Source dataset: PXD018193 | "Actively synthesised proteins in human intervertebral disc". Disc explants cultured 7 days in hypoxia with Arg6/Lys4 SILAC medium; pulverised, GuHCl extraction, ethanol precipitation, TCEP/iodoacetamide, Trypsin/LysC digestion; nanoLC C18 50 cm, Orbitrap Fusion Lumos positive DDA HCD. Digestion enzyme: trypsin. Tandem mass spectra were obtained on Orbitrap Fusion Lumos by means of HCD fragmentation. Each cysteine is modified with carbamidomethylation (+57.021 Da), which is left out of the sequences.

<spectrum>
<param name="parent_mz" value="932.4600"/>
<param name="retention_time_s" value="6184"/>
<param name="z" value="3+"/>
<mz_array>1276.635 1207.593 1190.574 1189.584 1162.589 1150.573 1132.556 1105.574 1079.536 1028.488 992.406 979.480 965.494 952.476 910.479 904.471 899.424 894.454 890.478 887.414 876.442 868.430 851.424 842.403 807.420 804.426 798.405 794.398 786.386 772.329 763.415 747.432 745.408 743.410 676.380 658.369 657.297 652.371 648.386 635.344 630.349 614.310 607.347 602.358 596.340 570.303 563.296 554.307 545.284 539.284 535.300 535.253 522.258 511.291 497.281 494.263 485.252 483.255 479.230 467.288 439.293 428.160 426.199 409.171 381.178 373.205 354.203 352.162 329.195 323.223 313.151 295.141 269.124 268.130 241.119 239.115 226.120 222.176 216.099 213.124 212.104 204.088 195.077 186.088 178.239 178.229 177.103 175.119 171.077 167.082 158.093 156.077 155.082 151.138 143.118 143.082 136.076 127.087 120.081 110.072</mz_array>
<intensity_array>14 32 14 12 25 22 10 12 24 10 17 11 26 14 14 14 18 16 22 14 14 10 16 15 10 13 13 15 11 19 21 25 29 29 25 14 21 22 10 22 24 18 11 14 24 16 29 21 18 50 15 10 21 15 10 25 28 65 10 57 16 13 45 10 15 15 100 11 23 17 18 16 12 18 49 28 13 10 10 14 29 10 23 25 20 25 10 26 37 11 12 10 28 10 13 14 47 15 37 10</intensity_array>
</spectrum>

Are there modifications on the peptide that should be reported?
Yes, as follows: a SILAC label on K27.

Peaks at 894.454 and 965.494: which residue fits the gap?
Spacing 71.040 -> alanine (A), residue mass 71.037.

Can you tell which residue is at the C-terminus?
Lysine, written K.

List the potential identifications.
HTGPGILSMANAGPNTNGSQFFICTAK(+4.03)
Certainty: 99%

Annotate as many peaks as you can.
y1: 151.138
y2: 222.176
y3: 323.223
y4: 483.255
y5: 596.340
y6: 743.410
y7: 890.478
y9: 1105.574
y10: 1162.589
y11: 1276.635
b2: 239.115
b6: 563.296
b7: 676.380
b8: 763.415
b9: 894.454
b10: 965.494
b11: 1079.536
b12: 1150.573
b13: 1207.593
y14-NH3^2+: 786.386
b6-H2O: 545.284
b7-H2O: 658.369
b8-H2O: 745.408
b8-H2O^2+: 373.205
b9-H2O: 876.442
b12-H2O: 1132.556
b13-H2O: 1189.584
b13-NH3: 1190.574
a6: 535.300
a7: 648.386
int GPG: 212.104
int AGP: 226.120
int GPN: 269.124
int PNT-H2O: 295.141
int PNT: 313.151
imm. H: 110.072
imm. F: 120.081

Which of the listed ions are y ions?
y1, y2, y3, y4, y5, y6, y7, y9, y10 and y11.

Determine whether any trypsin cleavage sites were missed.
None were missed.